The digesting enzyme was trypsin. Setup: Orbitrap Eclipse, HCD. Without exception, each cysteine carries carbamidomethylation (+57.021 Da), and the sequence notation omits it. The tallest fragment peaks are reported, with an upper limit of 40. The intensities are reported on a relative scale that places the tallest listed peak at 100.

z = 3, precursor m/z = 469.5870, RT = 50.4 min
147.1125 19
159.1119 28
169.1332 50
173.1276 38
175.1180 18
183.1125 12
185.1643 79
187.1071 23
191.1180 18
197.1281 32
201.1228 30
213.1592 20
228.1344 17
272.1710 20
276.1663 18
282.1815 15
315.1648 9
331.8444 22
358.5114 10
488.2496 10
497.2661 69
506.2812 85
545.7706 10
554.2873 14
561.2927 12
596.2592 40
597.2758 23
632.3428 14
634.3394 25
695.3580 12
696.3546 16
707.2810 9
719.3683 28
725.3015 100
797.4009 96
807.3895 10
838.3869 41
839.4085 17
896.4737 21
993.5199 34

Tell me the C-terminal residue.
R, arginine.

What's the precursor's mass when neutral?
In daltons, 1405.739, from (m/z − 1.00728) × 3.

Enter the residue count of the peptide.
12 residues in total.

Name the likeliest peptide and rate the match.
VSLNPVYQPHPR
P(correct): 0.99

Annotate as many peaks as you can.
175.1180 = y1, 272.1710 = y2, 506.2812 = y4, 634.3394 = y5, 797.4009 = y6, 896.4737 = y7, 993.5199 = y8, 497.2661 = y8(2+), 554.2873 = y9(2+), 187.1071 = b2, 545.7706 = y9-NH3(2+), 282.1815 = b3-H2O, 159.1119 = a2, 315.1648 = int SLN, 488.2496 = int PVYQ

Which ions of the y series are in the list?
y1, y2, y4, y5, y6, y7, y8 and y9.

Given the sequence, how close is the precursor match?
The error is -5.3 ppm relative to the theoretical m/z of 469.5895.

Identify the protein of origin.
Coronin (H671_7g18649, A0A061HW82), residues 404 to 415; it is shared, with other genes numbering 1.

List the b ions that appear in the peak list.
b2.